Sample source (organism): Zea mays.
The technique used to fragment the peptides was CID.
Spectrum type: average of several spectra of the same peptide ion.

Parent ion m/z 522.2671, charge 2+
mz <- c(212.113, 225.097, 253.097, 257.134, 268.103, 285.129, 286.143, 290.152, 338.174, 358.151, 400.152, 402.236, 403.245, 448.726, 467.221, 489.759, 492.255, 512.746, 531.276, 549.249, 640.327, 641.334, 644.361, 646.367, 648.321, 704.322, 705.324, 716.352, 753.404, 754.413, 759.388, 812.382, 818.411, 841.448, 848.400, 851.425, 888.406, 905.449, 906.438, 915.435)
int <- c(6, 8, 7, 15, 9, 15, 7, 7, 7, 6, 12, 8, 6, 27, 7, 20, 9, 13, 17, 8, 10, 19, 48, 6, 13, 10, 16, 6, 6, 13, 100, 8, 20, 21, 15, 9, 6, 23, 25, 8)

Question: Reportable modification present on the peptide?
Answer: No, none.

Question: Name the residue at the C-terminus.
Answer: Arginine (R)

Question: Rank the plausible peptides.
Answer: FHDIEVQR (secure, 99%)

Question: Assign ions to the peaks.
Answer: 402.236 y3, 531.276 y4, 644.361 y5, 759.388 y6, 448.726 y7++, 285.129 b2, 400.152 b3, 286.143 y2-NH3, 257.134 a2, 358.151 int DIE

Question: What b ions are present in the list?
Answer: b2 and b3.

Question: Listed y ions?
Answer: y3, y4, y5, y6 and y7.

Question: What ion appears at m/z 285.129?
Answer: m/z 285.129 is identified as b2, representing the first 2 residues (FH), charge 1+.